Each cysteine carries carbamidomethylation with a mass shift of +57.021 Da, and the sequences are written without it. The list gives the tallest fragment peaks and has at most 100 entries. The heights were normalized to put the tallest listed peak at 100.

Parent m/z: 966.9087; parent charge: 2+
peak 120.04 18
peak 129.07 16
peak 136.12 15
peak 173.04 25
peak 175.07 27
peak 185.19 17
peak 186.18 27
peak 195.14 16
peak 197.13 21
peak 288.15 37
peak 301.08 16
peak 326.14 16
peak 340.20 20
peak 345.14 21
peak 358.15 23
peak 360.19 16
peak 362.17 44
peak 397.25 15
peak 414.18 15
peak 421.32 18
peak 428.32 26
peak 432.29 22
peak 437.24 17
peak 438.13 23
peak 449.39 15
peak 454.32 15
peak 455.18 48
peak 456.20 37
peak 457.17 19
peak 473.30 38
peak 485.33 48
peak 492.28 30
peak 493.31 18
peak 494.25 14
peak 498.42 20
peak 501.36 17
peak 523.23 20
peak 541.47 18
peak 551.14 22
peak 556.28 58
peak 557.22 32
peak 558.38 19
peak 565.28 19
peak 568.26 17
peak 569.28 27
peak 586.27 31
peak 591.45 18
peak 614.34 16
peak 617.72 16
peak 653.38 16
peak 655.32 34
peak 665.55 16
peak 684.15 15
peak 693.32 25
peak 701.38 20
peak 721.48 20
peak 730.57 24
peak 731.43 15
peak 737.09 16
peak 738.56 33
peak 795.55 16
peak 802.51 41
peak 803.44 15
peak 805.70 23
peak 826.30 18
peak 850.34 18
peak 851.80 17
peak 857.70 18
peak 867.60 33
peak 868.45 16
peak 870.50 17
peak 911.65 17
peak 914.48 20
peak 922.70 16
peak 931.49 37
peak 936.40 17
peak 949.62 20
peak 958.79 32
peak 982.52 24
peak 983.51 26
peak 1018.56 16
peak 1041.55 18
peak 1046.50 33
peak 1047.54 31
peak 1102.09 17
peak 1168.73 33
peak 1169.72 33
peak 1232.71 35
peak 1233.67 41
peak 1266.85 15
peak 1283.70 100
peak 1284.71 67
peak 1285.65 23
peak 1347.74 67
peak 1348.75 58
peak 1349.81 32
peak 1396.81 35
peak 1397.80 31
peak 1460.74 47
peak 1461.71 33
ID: DGDGQIDWDEFVAYM(ox)R 99%
Mods: oxidation on M15 | Share of listed intensity explained: 35% | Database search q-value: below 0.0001 | From protein: non-specific serine/threonine protein kinase (CDPK6, S8EQY1) | Species: Toxoplasma gondii | Measured neutral mass: 1931.803 Da
Labelled peaks:
120.04: immonium F
136.12: immonium Y
173.04: b2
175.07: y1
288.15: b3
345.14: b4
455.18: b5-H2O
473.30: b5
485.33: y3
556.28: y4
568.26: b6-H2O
569.28: b6-NH3
586.27: b6
655.32: y5
701.38: b7
802.51: y6
803.44: y6 isotope
870.50: b8-NH3
914.48: y7-NH3
931.49: y7
958.79: p-NH3 2+
1046.50: y8
1232.71: y9
1347.74: y10
1348.75: y10 isotope
1460.74: y11
1461.71: y11 isotope

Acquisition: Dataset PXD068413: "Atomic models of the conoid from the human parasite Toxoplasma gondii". The sample under study is from Toxoplasma gondii. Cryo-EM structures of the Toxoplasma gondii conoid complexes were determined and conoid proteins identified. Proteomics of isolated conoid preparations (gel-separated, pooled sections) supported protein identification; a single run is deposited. Enzyme used for proteolysis: trypsin. Mass spectrometer: Orbitrap Eclipse. Expect fragment mass errors of up to 0.5 m/z.